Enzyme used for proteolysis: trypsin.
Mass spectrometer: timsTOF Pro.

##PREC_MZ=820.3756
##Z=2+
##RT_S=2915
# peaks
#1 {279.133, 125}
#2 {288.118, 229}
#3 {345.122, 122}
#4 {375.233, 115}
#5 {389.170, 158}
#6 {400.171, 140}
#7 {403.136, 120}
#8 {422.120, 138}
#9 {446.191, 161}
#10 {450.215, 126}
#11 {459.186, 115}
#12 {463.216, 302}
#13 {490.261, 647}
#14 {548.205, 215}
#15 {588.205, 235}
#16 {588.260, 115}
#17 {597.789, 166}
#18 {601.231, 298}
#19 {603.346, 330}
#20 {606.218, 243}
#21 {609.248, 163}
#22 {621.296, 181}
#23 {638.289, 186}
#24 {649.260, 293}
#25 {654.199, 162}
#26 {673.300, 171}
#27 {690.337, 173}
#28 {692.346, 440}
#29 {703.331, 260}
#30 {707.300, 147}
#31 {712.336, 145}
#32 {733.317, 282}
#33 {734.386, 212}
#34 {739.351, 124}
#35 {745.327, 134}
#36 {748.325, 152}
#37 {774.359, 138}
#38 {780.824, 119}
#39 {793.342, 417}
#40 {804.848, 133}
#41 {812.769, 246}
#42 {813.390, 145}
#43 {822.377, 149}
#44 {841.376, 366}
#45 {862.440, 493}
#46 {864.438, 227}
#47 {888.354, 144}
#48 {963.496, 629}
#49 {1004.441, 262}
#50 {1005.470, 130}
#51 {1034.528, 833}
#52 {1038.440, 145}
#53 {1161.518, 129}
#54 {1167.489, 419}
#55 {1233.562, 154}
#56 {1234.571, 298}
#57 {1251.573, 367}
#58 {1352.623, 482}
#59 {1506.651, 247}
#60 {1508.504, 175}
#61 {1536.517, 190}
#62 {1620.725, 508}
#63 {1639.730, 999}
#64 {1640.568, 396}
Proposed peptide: TDATGC(+57.02)ATQMIDVTR, 0.99
Elemental formula: C64H110N20O26S2; Theoretical neutral mass: 1638.7342 Da; Precursor error: +1.5 ppm; Intensity explained: 45%; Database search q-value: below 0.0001; Precursor neutral mass: 1638.737 Da; Order not shown by the fragments: T1-D2, V13-R15
Explained peaks: b3 = 288.118, y3 = 375.233, b4 = 389.170, b5 = 446.191, y4 = 490.261, b6-H2O = 588.205, y10++ = 597.789, y5 = 603.346, b6 = 606.218, y13-H2O++ = 703.331, y13++ = 712.336, y6 = 734.386, y7 = 862.440, b9-H2O = 888.354, y8 = 963.496, y9 = 1034.528, y11-H2O = 1233.562, y11-NH3 = 1234.571, y11 = 1251.573, y12 = 1352.623, p = 1639.730